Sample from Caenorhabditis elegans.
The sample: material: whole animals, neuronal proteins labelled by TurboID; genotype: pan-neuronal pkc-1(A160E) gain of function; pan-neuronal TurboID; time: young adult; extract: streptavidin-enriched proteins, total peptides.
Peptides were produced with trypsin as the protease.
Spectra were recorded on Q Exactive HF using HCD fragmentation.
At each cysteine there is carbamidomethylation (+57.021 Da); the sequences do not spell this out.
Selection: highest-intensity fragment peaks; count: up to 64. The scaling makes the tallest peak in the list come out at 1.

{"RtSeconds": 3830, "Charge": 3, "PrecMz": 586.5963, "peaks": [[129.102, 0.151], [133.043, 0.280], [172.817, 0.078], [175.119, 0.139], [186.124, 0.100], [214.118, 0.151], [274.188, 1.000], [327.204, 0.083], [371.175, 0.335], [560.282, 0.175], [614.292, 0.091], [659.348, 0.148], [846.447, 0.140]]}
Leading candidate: CPICSQESHVGNDVR (prob. 90%)
Chemical formula: C69H112N24O26S2
Error: +2.8 ppm
Intensity explained: 76%
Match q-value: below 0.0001
Source protein: B box-type domain-containing protein (nhl-2, Q19818)
Protein positions: 133-147
Neutral mass: 1756.767 Da
Residues whose order the peaks leave open: C1-I3, S5-H9, G11-D13
Peak identities:
- 133.043: a1
- 175.119: y1
- 274.188: y2
- 371.175: b3
- 560.282: y5
- 614.292: y11^2
- 659.348: y6